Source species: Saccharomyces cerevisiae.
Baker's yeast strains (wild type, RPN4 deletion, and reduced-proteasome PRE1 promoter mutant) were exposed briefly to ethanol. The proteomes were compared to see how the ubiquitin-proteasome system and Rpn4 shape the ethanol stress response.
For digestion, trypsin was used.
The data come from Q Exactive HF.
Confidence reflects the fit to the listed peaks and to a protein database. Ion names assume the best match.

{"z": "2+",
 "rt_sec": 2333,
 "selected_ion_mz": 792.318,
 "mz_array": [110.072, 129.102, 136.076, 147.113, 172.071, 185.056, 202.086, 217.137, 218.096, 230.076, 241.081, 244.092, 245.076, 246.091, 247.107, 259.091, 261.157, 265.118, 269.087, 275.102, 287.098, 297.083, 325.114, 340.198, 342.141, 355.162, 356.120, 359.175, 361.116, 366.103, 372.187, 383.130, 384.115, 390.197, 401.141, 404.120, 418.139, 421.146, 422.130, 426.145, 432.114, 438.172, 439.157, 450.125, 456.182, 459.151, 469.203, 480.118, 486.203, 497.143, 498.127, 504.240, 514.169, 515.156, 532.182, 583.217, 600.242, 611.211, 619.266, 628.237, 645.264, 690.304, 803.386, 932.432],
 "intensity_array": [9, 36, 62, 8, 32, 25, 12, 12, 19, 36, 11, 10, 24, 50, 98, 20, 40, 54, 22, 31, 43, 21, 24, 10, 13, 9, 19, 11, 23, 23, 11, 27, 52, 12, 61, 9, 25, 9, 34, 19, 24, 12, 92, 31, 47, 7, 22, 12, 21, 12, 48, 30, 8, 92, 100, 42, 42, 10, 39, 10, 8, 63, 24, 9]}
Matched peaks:
147.11,y1
261.16,y3
390.20,y4
504.24,y5
619.27,y6
690.30,y7
803.39,y8
932.43,y9
129.10,y1-H2O
372.19,y4-H2O
275.10,b2-H2O
265.12,a2
244.09,int. EGG
136.08,imm. Y
Best hit: EYDDEEIADNEGGK
Chance of being right: 99%
Calculated monoisotopic mass: 1582.6271 Da
Bonds covered: 8 of 13
Neutral mass: 1582.621 Da